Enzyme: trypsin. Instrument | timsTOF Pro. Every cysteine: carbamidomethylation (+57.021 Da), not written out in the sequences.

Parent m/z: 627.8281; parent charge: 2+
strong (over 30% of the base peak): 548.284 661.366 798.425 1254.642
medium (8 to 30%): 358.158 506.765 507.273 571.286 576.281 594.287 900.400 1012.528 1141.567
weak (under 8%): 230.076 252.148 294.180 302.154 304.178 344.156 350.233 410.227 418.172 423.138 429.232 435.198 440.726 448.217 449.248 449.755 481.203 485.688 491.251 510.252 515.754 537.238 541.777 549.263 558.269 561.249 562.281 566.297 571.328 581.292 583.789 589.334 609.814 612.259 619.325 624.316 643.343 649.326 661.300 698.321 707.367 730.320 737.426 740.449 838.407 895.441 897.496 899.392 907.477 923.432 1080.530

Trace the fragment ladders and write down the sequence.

Taking the precursor at m/z 627.8281 with its charge of 2+, we get a neutral mass of 1253.642 Da.

y-ion ladder, read starting at the C-terminus, from H2O plus a proton (19.018):
y ion 435.198: +416.180 = residues not identified by this step
y ion 548.284: +113.086 = L/I
y ion 661.366: +113.082 = L/I
y ion 798.425: +137.059 = H
y ion 897.496: +99.071 = V
y ion 1012.528: +115.032 = D
y ion 1141.567: +129.039 = E
Interval from the last y ion to the full peptide (MH+): 113.08 = L/I

With a proton (1.007) as the starting point, the b ladder from the N-terminus reads:
b ion 358.158: +357.151 = residues not identified by this step
b ion 594.287: +236.129 = a gap that may be H + V (this step gives no order)
b ion 707.367: +113.080 = L/I
b ion 1080.530: +373.163 = residues not identified by this step
Remaining mass between the last b ion and MH+ - H2O: 156.11 = R

Joining the ladders at b 1080.530 and y 435.198: 260.07 = a gap that may be E + M (this step gives no order)

Reading, N- to C-terminus: LEDVHLL<260.07>R (unresolved stretches are given as masses). L is written for L/I.

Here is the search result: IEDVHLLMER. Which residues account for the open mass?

ME weighs 260.083, for the gap of 260.07.
The whole peptide comes to 1253.644 Da, against 1253.642 measured.

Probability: 99%
Peak assignments: {"b3": 358.158, "y3-NH3": 418.172, "y3": 435.198, "y7++": 449.248, "int. EDVH": 481.203, "y8++": 506.765, "y4": 548.284, "y9-H2O++": 562.281, "y9++": 571.286, "b5-H2O": 576.281, "b5": 594.287, "p-NH3++": 619.325, "y5": 661.366, "b6": 707.367, "y6": 798.425, "y7": 897.496, "y8": 1012.528, "b9": 1080.530, "y9": 1141.567, "p": 1254.642}